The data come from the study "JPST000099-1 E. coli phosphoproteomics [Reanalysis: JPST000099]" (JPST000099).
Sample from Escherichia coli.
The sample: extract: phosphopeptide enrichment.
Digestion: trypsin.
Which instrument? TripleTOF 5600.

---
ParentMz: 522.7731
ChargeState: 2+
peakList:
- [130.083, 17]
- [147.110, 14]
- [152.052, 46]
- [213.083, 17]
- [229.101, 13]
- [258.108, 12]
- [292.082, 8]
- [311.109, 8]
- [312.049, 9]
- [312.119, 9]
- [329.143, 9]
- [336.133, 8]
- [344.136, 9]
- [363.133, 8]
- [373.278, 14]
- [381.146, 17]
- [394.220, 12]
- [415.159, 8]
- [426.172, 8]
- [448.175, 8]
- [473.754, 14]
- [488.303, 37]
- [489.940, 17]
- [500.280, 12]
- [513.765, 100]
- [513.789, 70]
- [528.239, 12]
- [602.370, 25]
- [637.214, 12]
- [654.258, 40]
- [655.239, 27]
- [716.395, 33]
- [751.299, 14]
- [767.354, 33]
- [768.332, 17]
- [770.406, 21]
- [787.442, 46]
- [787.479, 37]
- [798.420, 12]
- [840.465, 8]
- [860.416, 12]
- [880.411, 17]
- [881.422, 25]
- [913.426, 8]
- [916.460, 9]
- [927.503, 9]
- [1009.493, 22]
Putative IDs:
1. QEANNDILK, probability 0.99
Monoisotopic mass: 1043.5247 Da
Bond coverage: 6 of 8
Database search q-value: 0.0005
Precursor neutral mass: 1043.532 Da
Matched peaks: 147.110 (y1) | 373.278 (y3) | 488.303 (y4) | 716.395 (y6) | 787.442 (y7) | 394.220 (y7++) | 916.460 (y8) | 258.108 (b2) | 329.143 (b3) | 770.406 (y7-NH3) | 312.119 (b3-NH3) | 654.258 (b6-H2O) | 655.239 (b6-NH3) | 880.411 (b8-H2O) | 513.765 (precursor-H2O++)